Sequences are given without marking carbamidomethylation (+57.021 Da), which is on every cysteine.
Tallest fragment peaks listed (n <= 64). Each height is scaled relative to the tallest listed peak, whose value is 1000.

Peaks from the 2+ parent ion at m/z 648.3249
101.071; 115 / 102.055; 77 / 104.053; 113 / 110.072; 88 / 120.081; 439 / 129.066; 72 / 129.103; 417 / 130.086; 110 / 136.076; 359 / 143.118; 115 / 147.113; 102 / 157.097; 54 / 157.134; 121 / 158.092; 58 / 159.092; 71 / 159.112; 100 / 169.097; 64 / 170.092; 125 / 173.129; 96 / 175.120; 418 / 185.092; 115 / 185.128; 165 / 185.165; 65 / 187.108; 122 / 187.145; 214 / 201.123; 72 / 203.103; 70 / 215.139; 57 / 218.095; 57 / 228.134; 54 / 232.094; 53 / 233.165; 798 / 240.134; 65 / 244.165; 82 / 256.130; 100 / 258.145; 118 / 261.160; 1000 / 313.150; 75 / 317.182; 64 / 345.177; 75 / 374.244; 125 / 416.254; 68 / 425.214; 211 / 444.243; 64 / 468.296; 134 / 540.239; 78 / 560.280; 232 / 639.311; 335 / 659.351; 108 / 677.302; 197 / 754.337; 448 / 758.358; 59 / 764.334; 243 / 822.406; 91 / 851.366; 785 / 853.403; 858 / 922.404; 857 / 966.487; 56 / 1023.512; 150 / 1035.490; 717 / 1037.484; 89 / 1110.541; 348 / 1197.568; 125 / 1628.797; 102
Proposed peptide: IFLASSGMQADR (near certain, 99%)
Modifications: none | Formula: C55H90N16O18S | Precursor error: +1.0 ppm | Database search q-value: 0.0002 | Taxon: Trypanosoma brucei | Observed mass: 1294.635 Da | Residues whose order the peaks leave open: I1-F2, G7-D11
Fragment matches: 101.071 is Imm-Q; 104.053 is Imm-M; 120.081 is Imm-F; 157.134 is int. LA-CO; 158.092 is y1-NH3; 175.120 is y1; 185.128 is int. LA; 232.094 is int. SSG; 233.165 is a2; 261.160 is b2; 374.244 is b3; 677.302 is y6; 764.334 is y7; 851.366 is y8; 922.404 is y9; 1035.490 is y10

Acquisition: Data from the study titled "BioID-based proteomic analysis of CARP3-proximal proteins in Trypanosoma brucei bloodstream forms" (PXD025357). Sample species: Trypanosoma brucei. Experimental condition: material: cells; time: bloodstream form. The protease here was trypsin. Acquired on Q Exactive. The software merged each recognised isotope cluster into one peak at charge 1.